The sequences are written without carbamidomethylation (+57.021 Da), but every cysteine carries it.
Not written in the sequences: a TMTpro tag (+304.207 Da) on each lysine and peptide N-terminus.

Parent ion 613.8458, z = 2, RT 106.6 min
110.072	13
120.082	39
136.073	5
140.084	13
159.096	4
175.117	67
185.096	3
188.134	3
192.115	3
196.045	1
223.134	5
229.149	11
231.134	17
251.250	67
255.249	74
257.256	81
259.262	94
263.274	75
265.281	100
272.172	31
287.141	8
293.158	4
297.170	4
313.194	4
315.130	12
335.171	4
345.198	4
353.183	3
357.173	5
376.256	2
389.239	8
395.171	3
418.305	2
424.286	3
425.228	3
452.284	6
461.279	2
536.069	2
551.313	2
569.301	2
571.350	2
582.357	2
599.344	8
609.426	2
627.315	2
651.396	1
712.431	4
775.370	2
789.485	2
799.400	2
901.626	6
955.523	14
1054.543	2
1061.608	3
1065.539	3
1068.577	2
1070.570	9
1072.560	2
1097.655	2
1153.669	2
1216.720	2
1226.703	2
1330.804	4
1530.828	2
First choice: FFLQDPR
Confidence: 0.85
Lower-ranked matches: none close
Modified residues: only the fixed ones; Monoisotopic mass: 1225.6780 Da; Error: -0.8 ppm; Intensity explained: 20%; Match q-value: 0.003; Measured neutral mass: 1225.677 Da; Residues the ladder does not order: Q4-D5
Peak identities: y1 175.117, F immonium 120.082, y2 272.172, b5 955.523, b2 599.344, b1 452.284, b3 712.431, a1 424.286, a2 571.350

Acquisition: The sample material stems from Cricetulus griseus. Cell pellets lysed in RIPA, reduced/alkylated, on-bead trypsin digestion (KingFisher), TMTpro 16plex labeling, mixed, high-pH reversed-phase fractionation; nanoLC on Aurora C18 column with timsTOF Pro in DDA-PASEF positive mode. Recorded for this sample: run type: fraction series; strain: CHO-K1 GS; material: cells; extract: tryptic peptides, high pH reversed-phase fraction; fraction: fraction 4. Protease used: trypsin. MS/MS acquired on timsTOF Pro.